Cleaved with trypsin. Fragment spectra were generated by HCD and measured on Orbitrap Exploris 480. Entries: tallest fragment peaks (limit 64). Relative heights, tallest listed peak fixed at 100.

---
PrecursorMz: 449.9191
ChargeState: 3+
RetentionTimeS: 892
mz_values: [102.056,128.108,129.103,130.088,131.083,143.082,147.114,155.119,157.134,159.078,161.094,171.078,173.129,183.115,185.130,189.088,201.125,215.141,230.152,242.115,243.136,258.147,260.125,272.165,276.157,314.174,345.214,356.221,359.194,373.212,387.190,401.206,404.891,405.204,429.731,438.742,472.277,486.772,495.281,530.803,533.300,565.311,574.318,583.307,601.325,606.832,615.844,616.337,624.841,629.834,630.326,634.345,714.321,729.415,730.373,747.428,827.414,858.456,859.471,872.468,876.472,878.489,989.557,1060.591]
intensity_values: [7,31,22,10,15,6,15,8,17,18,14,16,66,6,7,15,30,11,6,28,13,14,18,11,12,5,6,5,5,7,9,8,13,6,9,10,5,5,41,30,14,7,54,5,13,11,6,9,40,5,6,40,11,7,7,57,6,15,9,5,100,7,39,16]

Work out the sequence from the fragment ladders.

In neutral form, the 3+ precursor at m/z 449.9191 has a mass of 1346.735 Da.

y series, read from the C-terminus, beginning at water plus a proton (19.018):
y1 147.114: +128.096 = K
y2 276.157: +129.043 = E
y3 405.204: +129.047 = E
y4 533.300: +128.096 = K
y5 634.345: +101.045 = T
y6 747.428: +113.083 = L/I
y7 876.472: +129.044 = E
y8 989.557: +113.085 = L/I
y9 1060.591: +71.034 = A
Delta mass, final y ion to intact peptide (MH+): 287.15 = perhaps M + R (order unknown)

Starting from a proton (1.007), the b series reads from the N-terminus:
b2 201.125: +200.118 = perhaps L/I + S, or T + V (order unknown)
b4 359.194: +158.069 = perhaps A + S, or G + T (order unknown)
b5 472.277: +113.083 = L/I
b6 601.325: +129.048 = E

The complement of y 1060.591 lies 87.03 from b 201.125: S

The steps fix <200.118>SALELTKEEK, where a mass stands for residues that they leave open. I and L are not distinguished.

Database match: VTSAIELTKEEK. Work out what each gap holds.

VT weighs 200.116, for the gap of 200.118.
Calculated mass 1346.729 Da; observed 1346.735 Da.

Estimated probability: 99%
Peaks accounted for:
y7+ 876.472
a2+ 173.129
y6+ 747.428
y10++ 574.318
y8++ 495.281
y11++ 624.841
y5+ 634.345
y8+ 989.557
y9++ 530.803
b2+ 201.125
TSA-H2O internal 242.115
y1-H2O+ 129.103
SA internal 159.078
TSA internal 260.125
AI-CO internal 157.134
y9+ 1060.591
TS-H2O internal 171.078
y1+ 147.114
y7-H2O+ 858.456
SA-CO internal 131.083
TS internal 189.088
y4+ 533.300
TS-CO internal 161.094
y2-H2O+ 258.147
IE internal 243.136
b6+ 601.325
y2+ 276.157
LT internal 215.141
y7++ 438.742
y1-NH3+ 130.088
y5-H2O+ 616.337
y3-H2O+ 387.190
y7-H2O++ 429.731
SAIE internal 401.206
TSAI internal 373.212
imm E 102.056
y10-H2O++ 565.311
y6-H2O+ 729.415
AI internal 185.130
y3+ 405.204
b2-H2O+ 183.115
TK internal 230.152
AIE internal 314.174
b5+ 472.277
b6-H2O+ 583.307
b4+ 359.194
IEL internal 356.221
y8-NH3++ 486.772